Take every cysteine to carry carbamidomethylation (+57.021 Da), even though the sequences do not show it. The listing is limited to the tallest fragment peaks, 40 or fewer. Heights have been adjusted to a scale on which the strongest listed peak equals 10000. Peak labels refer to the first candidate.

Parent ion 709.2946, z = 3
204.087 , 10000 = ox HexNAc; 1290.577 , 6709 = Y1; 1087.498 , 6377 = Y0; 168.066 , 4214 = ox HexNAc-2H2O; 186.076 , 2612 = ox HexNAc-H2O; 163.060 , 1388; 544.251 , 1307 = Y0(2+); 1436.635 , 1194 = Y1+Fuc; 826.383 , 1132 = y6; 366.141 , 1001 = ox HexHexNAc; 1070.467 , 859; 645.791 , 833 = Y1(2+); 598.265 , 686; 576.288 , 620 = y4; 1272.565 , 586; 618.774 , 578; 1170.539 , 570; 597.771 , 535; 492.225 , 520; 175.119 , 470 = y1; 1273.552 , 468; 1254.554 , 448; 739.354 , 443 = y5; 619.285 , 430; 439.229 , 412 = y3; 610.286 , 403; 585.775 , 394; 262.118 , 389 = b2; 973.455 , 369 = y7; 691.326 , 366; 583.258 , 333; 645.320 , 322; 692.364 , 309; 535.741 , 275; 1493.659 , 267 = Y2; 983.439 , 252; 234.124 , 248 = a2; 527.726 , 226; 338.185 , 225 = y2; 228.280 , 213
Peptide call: N(HexNAc2Hex3Fuc1)FSYHTYR
Confidence: 0.90
Alternative assignments: none
Formula: C90H132N16O43
Explained intensity: 79%
Backbone bonds with an ion: 7 of 7
Precursor neutral mass: 2124.862 Da

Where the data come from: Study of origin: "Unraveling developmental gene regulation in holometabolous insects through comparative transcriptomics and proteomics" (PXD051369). The sample under study is from Bombyx mori. Conditions of this sample: material: whole animal; time: egg, freshly laid (white); stage: egg. The proteins had been digested by trypsin. The fragmentation method was HCD, and the measurements were made on Orbitrap Exploris 480.